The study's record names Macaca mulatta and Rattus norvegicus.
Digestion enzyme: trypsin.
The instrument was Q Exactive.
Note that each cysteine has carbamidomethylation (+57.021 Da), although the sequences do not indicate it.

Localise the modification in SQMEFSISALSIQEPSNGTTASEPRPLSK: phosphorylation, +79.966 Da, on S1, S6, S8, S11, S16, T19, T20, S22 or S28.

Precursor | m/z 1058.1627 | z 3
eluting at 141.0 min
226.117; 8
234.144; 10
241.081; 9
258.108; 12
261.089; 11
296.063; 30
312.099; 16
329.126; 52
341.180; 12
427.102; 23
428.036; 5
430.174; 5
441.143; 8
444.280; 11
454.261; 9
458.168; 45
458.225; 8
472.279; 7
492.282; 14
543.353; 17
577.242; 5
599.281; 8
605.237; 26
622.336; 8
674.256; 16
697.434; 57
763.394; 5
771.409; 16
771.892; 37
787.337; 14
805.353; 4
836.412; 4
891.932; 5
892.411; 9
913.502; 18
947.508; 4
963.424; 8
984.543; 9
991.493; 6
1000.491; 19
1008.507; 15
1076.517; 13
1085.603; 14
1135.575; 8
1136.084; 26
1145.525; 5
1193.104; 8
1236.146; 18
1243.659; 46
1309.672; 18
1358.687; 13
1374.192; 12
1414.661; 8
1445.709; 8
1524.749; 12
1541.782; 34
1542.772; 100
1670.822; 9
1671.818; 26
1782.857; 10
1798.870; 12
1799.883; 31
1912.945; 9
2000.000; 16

The site is S1, and the peptide is written S(+79.97)QMEFSISALSIQEPSNGTTASEPRPLSK. S1 fits b2 at 296.063 and b3 at 427.102; the alternative, S6, fails to. b2 at 296.063, b3 at 427.102 and y22²⁺ at 1135.575 can be matched with the modification on S1, but not with it on S8. Compatible with b2 at 296.063, b3 at 427.102 and y22²⁺ at 1135.575: S1. Not compatible: S11.

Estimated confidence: 99%
Matched peaks:
y2 234.144
int QE 258.108
int ME 261.089
b2 296.063
b3-H3PO4 329.126
b3 427.102
y4 444.280
b4-H3PO4 458.168
int SIQE 458.225
b5-H3PO4 605.237
y12²⁺ 622.336
y6 697.434
b7-H3PO4 805.353
y8 913.502
b9-H3PO4 963.424
y9 984.543
y19-NH3²⁺ 991.493
b10-H3PO4 1076.517
y10 1085.603
y22²⁺ 1135.575
y12 1243.659
y15-NH3 1524.749
y15 1541.782
y16 1670.822
y17 1798.870